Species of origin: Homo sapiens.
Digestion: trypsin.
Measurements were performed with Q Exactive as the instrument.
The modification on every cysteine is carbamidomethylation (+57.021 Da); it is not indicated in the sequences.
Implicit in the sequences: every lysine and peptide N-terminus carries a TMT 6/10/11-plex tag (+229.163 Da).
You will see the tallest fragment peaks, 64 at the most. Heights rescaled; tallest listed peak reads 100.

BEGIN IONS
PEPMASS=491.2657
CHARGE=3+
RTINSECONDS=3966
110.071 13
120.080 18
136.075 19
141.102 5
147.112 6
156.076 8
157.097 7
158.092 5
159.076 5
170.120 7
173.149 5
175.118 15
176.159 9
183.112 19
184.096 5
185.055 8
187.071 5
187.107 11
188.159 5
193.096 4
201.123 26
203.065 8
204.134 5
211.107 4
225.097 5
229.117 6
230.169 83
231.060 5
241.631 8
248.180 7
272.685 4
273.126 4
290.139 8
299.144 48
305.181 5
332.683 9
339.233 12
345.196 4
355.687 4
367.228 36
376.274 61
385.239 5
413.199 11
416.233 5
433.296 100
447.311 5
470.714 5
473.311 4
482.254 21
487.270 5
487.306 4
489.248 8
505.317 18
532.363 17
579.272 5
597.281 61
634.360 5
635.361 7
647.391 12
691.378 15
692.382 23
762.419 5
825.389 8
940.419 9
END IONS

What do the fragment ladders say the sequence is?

Precursor record: m/z 491.2657 | charge 3+ | neutral mass 1470.775 Da.

From a start of water plus a proton (19.018), the y ions read from the C-terminal end:
y1 376.274: +357.256 = K(+229.16)
y2 433.296: +57.022 = G
y3 532.363: +99.067 = V
y4 647.391: +115.028 = D
y5 762.419: +115.028 = D
What is left from the last y ion to MH+: 709.36 = a gap, not read here

Stepping through the b ions from the N-terminus, beginning from a proton (1.007):
b1 367.228: +366.221 = H with the terminal +229.16
b2 482.254: +115.026 = tentatively D
b3 597.281: +115.027 = D
b5 825.389: +228.108 = a gap that could be D + L/I, or E + V, or M + P
b6 940.419: +115.030 = D
Beyond the last b ion, up to the whole peptide (MH+, less water): 513.35 = a gap that could be K(+229.16) + R

Joining the ladders at b 597.281 and y 762.419: 113.09 = L/I

So far the sequence reads H[115.026]DLDDVGK, with masses in place of the unread parts. Leu and Ile weigh the same, so both are written L.

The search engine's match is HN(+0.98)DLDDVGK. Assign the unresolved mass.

115.026 Da is N(+0.98), whose residues add up to 115.027.
Total: 1470.772 Da calculated, 1470.775 Da from the precursor.

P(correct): 0.99
Peaks accounted for:
- y2, 433.296
- tag ion, 230.169
- y1, 376.274
- b3, 597.281
- b3^2, 299.144
- b1, 367.228
- internal-DL-CO, 201.123
- b2, 482.254
- y3, 532.363
- H immonium, 110.071
- y4, 647.391
- a1, 339.233
- b5^2, 413.199
- b6, 940.419
- b2^2, 241.631
- b5, 825.389
- internal-N(+0.98)D-CO, 203.065
- b3-H2O^2, 290.139
- internal-VG, 157.097
- internal-DL, 229.117
- b6^2, 470.714
- y5, 762.419
- internal-N(+0.98)D, 231.060
- b3-H2O, 579.272
- b4^2, 355.687